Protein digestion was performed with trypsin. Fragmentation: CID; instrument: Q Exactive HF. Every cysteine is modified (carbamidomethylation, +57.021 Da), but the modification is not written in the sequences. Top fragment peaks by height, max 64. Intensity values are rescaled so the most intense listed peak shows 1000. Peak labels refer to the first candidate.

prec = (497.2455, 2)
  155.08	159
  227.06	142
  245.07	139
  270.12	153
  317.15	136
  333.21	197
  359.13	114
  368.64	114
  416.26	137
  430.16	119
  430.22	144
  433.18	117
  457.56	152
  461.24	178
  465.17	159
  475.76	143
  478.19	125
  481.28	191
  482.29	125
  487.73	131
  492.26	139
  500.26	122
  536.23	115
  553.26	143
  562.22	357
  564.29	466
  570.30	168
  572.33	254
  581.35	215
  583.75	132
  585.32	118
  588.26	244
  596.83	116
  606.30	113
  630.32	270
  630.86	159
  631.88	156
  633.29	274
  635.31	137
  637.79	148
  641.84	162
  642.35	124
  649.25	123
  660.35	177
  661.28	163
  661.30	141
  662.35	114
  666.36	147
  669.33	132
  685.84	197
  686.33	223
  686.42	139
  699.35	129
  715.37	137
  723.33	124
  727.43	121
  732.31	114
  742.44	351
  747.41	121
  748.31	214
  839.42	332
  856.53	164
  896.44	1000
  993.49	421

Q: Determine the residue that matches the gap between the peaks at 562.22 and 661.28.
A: That is a gap of 99.06, so it matches valine (V) (residue mass 99.07).

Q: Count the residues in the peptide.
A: The peptide has 9 residues.

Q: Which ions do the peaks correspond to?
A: 155.08 -> b2, 333.21 -> y3, 433.18 -> b4, 562.22 -> b5, 633.29 -> a6, 661.28 -> b6, 748.31 -> b7, 839.42 -> y7, 896.44 -> y8, 993.49 -> prec

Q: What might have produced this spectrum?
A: PGDYEVSVK (almost certain)

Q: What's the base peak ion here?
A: The ion y8 accounts for m/z 896.44: the last 8 residues (GDYEVSVK), charge 1+.

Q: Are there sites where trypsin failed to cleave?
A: No, none.

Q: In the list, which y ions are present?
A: y3, y7 and y8.

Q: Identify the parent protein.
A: Filamin-A (Flna, Q8BTM8), residues 2302 to 2310.